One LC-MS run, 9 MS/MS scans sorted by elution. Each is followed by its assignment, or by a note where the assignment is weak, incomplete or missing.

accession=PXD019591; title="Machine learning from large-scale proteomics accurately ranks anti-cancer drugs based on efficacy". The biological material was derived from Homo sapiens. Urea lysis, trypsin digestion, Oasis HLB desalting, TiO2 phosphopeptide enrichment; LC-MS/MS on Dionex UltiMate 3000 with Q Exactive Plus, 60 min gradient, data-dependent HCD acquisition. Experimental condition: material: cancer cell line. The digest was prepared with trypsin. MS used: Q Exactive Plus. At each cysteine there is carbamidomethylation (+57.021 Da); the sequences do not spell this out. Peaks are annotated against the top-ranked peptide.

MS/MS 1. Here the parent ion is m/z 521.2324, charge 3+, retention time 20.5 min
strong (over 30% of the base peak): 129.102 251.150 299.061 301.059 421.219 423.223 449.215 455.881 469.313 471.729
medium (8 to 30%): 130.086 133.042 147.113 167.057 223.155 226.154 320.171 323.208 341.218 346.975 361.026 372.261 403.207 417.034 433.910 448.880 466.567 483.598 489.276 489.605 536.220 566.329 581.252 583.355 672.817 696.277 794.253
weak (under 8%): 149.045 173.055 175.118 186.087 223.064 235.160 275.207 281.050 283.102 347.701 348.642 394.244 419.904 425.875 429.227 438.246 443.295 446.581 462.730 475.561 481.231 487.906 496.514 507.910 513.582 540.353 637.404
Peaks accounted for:
| m/z | ion |
|---|---|
| 147.113 | y1+ +K |
| 275.207 | y2+ +K |
| 372.261 | y3+ +P |
| 469.313 | y4+ +P |
| 235.160 | y4++ |
| 583.355 | y5+ +N |
| 251.150 | b2+ +HL |
| 794.253 | b6+ |
| 129.102 | y1-H2O+ |
| 130.086 | y1-NH3+ |
| 566.329 | y5-NH3+ |
| 347.701 | y6-NH3++ |
| 320.171 | b3-H3PO4+ |
| 421.219 | b4-H3PO4+ |
| 581.252 | b5-H3PO4+ |
| 696.277 | b6-H3PO4+ |
| 348.642 | b6-H3PO4++ |
| 223.155 | a2+ |
| 323.208 | internal-PPK |
| 133.042 | C(cam) immonium |
Candidate: HLS(ph)TCDGQNPPKK
Certainty: tentative, 55%
Could also be: HLST(ph)CDGQNPPKK (tentative, 40%)
The doubt is over which residue is modified.

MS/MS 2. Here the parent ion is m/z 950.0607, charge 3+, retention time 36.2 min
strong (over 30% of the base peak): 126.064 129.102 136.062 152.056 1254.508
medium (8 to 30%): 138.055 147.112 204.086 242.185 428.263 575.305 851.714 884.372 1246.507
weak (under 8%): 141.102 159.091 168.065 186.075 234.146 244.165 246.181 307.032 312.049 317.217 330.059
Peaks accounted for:
| m/z | ion |
|---|---|
| 147.112 | y1+ +K |
| 246.181 | y2+ +V |
| 317.217 | y3+ +A |
| 575.305 | y5+ +EE |
| 242.185 | b2+ +IK |
| 428.263 | b3+ +W |
| 129.102 | y1-H2O+ |
| 159.091 | W immonium |
Candidate: IKWDEQTSNTKGDDDEES(ph)DEEAVK
Certainty: tentative, 45%
Could also be: IKWDEQTS(ph)NTKGDDDEESDEEAVK (speculative, 20%); IKWDEQTSNT(ph)KGDDDEESDEEAVK (speculative, 15%); IKWDEQT(ph)SNTKGDDDEESDEEAVK (speculative, 10%)
The doubt is over which residue is modified.

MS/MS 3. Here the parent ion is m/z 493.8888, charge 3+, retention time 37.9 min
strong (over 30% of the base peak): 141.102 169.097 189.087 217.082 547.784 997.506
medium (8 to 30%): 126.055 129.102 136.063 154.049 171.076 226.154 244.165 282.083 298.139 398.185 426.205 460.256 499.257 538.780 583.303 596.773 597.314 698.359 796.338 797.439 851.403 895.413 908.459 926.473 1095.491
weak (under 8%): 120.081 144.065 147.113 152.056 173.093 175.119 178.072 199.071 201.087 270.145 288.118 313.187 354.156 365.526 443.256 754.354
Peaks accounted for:
| m/z | ion |
|---|---|
| 147.113 | y1+ +K |
| 244.165 | y2+ +P |
| 796.338 | y6+ |
| 895.413 | y7+ +V |
| 1095.491 | y9+ +AE |
| 596.773 | y10++ +P |
| 398.185 | y10+++ |
| 217.082 | b2+ +SE |
| 288.118 | b3+ +A |
| 129.102 | y1-H2O+ |
| 226.154 | y2-H2O+ |
| 313.187 | y3-H3PO4+ |
| 460.256 | y4-H3PO4+ |
| 597.314 | y5-H3PO4+ |
| 698.359 | y6-H3PO4+ |
| 926.473 | y8-H3PO4+ |
| 997.506 | y9-H3PO4+ |
| 499.257 | y9-H3PO4++ |
| 547.784 | y10-H3PO4++ |
| 583.303 | y11-H3PO4++ |
| 199.071 | b2-H2O+ |
| 189.087 | a2+ |
| 141.102 | internal-AP-CO |
| 169.097 | internal-AP |
| 173.093 | internal-EA-CO |
| 201.087 | internal-EA |
| 298.139 | internal-EAP |
| 120.081 | F immonium |
Candidate: SEAPAEVTHFS(ph)PK
Certainty: firm, 99%
Could also be: none found
PTMs: phosphorylation on S11
Mass error: +0.2 ppm
Backbone bonds with an ion: 7 of 12

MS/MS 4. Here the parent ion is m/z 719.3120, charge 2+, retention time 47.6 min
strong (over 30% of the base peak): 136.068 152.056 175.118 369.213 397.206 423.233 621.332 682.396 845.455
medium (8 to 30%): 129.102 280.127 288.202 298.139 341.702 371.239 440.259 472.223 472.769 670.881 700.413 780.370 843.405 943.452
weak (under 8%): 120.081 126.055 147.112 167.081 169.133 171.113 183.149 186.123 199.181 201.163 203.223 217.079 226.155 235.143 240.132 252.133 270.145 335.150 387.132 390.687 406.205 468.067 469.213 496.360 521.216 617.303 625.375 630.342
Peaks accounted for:
| m/z | ion |
|---|---|
| 175.118 | y1+ +R |
| 288.202 | y2+ +I |
| 469.213 | y3+ +T(ph) |
| 521.216 | y8++ |
| 298.139 | b3+ +(pyro)-QSV |
| 397.206 | b4+ +V |
| 371.239 | y3-H3PO4+ |
| 780.370 | y7-H3PO4+ |
| 390.687 | y7-H3PO4++ |
| 472.223 | y8-H3PO4++ |
| 280.127 | b3-H2O+ |
| 270.145 | a3+ |
| 369.213 | a4+ |
| 406.205 | internal-YGGK |
Candidate: (pyro)-QSVVYGGKS(ph)T(ph)IR
Certainty: tentative, 55%
Could also be: (pyro)-QSVVY(ph)GGKST(ph)IR (tentative, 40%)
The doubt is over which residue is modified.

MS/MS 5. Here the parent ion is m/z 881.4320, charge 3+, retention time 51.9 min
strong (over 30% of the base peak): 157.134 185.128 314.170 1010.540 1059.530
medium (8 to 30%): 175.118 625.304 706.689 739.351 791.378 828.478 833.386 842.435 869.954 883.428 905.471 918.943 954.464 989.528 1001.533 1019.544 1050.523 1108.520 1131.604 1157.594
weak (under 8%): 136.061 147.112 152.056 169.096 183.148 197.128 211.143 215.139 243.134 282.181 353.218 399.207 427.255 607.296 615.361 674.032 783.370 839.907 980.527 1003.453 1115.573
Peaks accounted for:
| m/z | ion |
|---|---|
| 175.118 | y1+ +R |
| 399.207 | y3+ +SH |
| 625.304 | y5+ +PE |
| 1003.453 | y17++ |
| 1108.520 | y19++ +PL |
| 185.128 | b2+ +AL |
| 314.170 | b3+ +E |
| 427.255 | b4+ +L |
| 607.296 | y5-H2O+ |
| 791.378 | y7-H3PO4+ |
| 839.907 | y14-H3PO4++ |
| 883.428 | y15-H3PO4++ |
| 918.943 | y16-H3PO4++ |
| 954.464 | y17-H3PO4++ |
| 1059.530 | y19-H3PO4++ |
| 828.478 | b16-H3PO4++ |
| 157.134 | a2+ |
| 183.148 | internal-LP-CO |
| 211.143 | internal-LP |
| 215.139 | internal-LE-CO |
| 243.134 | internal-LE |
| 282.181 | internal-PLA |
| 353.218 | internal-PLAA |
Candidate: ALELPLAASSIPRPRT(ph)PS(ph)PESHR
Certainty: fair, 80%
Could also be: ALELPLAASS(ph)IPRPRTPS(ph)PESHR (speculative, 15%)
The doubt is over which residue is modified.

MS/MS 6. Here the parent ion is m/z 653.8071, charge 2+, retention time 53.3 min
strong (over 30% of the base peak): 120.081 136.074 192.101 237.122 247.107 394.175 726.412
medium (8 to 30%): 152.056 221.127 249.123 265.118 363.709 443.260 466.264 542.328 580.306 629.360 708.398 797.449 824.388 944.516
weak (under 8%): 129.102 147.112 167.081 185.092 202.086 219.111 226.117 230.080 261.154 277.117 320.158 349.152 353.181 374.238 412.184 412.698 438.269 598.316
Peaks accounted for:
| m/z | ion |
|---|---|
| 147.112 | y1+ +K |
| 261.154 | y2+ +N |
| 374.238 | y3+ +L |
| 824.388 | y7+ |
| 412.698 | y7++ |
| 265.118 | b2+ +YT |
| 412.184 | b3+ +F |
| 129.102 | y1-H2O+ |
| 443.260 | y4-H3PO4+ |
| 542.328 | y5-H3PO4+ |
| 629.360 | y6-H3PO4+ |
| 726.412 | y7-H3PO4+ |
| 363.709 | y7-H3PO4++ |
| 797.449 | y8-H3PO4+ |
| 944.516 | y9-H3PO4+ |
| 247.107 | b2-H2O+ |
| 394.175 | b3-H2O+ |
| 237.122 | a2+ |
| 167.081 | internal-PS-H2O |
| 185.092 | internal-PS |
| 219.111 | internal-FA |
| 221.127 | internal-TF-CO |
| 249.123 | internal-TF |
| 320.158 | internal-TFA |
| 120.081 | F immonium |
| 136.074 | Y immonium |
Candidate: YTFAPSVS(ph)LNK
Certainty: good, 95%
Could also be: none found
PTMs: phosphorylation on S8
Mass error: -0.7 ppm
Backbone bonds with an ion: 6 of 10

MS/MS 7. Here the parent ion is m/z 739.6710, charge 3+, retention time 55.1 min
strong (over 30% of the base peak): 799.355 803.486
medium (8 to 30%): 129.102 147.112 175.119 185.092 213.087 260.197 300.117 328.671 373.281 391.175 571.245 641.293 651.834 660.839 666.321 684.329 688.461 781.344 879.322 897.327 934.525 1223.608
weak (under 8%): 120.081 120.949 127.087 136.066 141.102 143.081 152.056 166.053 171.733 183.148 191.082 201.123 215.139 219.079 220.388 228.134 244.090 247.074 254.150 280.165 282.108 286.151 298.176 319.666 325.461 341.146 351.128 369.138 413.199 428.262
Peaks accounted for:
| m/z | ion |
|---|---|
| 147.112 | y1+ +K |
| 260.197 | y2+ +L |
| 373.281 | y3+ +I |
| 688.461 | y6+ +TTL |
| 803.486 | y7+ +D |
| 934.525 | y8+ +M |
| 1223.608 | y11+ +DSS |
| 660.839 | y12++ +P |
| 286.151 | b2+ +ER |
| 897.327 | b7+ |
| 129.102 | y1-H2O+ |
| 651.834 | y12-H2O++ |
| 571.245 | b5-H3PO4+ |
| 684.329 | b6-H3PO4+ |
| 799.355 | b7-H3PO4+ |
| 879.322 | b7-H2O+ |
| 185.092 | internal-DP-CO |
| 191.082 | internal-SM-CO |
| 201.123 | internal-SL |
| 213.087 | internal-DP |
| 215.139 | internal-TL |
| 219.079 | internal-SM |
| 247.074 | internal-MD |
| 282.108 | internal-PDS-H2O |
| 300.117 | internal-PDS |
Candidate: ERS(ph)ESLDPDSSMDTTLILK
Certainty: tentative, 50%
Could also be: ERSES(ph)LDPDSSMDTTLILK (tentative, 45%)
The doubt is over which residue is modified.

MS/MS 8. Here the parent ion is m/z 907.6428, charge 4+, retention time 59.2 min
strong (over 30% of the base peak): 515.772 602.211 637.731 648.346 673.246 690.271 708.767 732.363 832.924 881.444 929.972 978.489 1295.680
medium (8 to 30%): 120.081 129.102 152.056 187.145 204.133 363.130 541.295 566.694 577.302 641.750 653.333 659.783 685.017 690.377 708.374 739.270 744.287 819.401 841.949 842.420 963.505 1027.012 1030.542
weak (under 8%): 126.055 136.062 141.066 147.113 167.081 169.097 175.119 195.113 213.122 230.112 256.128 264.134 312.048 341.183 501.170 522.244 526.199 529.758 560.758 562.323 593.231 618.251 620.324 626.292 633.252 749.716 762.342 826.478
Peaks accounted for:
| m/z | ion |
|---|---|
| 147.113 | y1+ +K |
| 204.133 | y2+ +G |
| 842.420 | y7+ |
| 832.924 | y15++ |
| 881.444 | y16++ +P |
| 929.972 | y17++ +P |
| 620.324 | y17+++ |
| 978.489 | y18++ +P |
| 1027.012 | y19++ +P |
| 685.017 | y19+++ |
| 749.716 | y21+++ +PP |
| 129.102 | y1-H2O+ |
| 141.066 | b2-H3PO4+ |
| 739.270 | b14-H3PO4++ |
Candidate: AS(ph)PDSSSCGERS(ph)PPPPPPPPSDEALLHCVLEGK
Certainty: speculative, 30%
Could also be: ASPDSS(ph)SCGERS(ph)PPPPPPPPSDEALLHCVLEGK (speculative, 10%); ASPDS(ph)SSCGERS(ph)PPPPPPPPSDEALLHCVLEGK (speculative, 10%); ASPDSSS(ph)CGERS(ph)PPPPPPPPSDEALLHCVLEGK (speculative, 10%); anything else (tentative, 40%)
The doubt is over which residue is modified.

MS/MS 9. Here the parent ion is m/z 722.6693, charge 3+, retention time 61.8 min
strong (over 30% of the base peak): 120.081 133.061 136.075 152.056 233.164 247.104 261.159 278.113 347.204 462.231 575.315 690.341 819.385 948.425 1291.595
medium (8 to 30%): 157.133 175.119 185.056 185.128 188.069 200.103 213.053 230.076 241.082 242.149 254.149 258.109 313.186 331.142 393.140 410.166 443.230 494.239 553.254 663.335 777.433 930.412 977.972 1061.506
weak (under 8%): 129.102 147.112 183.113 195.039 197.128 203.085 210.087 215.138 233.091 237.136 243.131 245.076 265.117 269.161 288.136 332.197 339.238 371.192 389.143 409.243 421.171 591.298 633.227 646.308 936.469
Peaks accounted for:
| m/z | ion |
|---|---|
| 175.119 | y1+ +R |
| 347.204 | y3+ +TA |
| 462.231 | y4+ +D |
| 575.315 | y5+ +L |
| 690.341 | y6+ +D |
| 819.385 | y7+ +E |
| 948.425 | y8+ +E |
| 1061.506 | y9+ +L |
| 1291.595 | y11+ +TE |
| 646.308 | y11++ |
| 185.128 | b2+ +LA |
| 553.254 | b10++ |
| 930.412 | y8-H2O+ |
| 977.972 | y18-H3PO4++ |
| 254.149 | b3-H3PO4+ |
| 777.433 | b8-H3PO4+ |
| 157.133 | a2+ |
Candidate: LAS(ph)LSSHVTELEEDLDTAR
Certainty: tentative, 55%
Could also be: LASLS(ph)SHVTELEEDLDTAR (speculative, 30%); LASLSS(ph)HVTELEEDLDTAR (speculative, 15%)
The doubt is over which residue is modified.